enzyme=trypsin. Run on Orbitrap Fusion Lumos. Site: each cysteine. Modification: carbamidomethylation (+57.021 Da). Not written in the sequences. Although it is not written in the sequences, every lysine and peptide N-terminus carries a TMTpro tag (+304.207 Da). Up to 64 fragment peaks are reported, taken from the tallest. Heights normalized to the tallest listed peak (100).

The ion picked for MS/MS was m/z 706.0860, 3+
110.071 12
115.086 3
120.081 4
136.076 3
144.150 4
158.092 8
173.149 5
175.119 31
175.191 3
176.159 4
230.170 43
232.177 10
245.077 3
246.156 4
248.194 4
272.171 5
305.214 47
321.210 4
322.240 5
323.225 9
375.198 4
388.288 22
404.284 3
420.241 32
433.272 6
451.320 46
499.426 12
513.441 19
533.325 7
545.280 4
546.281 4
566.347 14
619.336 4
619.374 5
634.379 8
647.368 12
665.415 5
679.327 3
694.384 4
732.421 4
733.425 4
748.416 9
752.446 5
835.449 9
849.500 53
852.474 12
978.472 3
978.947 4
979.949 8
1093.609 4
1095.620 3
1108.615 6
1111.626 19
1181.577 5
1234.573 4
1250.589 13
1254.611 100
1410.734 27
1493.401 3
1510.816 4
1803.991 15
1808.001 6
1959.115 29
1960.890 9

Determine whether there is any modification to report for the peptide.
Modifications to report: none.

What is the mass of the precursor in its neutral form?
Neutral mass = 3 × (m/z − 1.00728) = 2115.236 Da.

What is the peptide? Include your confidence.
DLNTSKPSVDK (prob. 99%)

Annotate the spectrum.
{"y5": 849.50, "cleaved tag": 305.21, "y1": 451.32, "b1": 420.24, "y2": 566.35, "b3": 647.37, "b5": 835.45, "b4": 748.42, "b6^2+": 634.38, "b2": 533.33, "y4": 752.45, "y3": 665.42, "a3": 619.37}

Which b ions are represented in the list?
b1, b2, b3, b4, b5 and b6.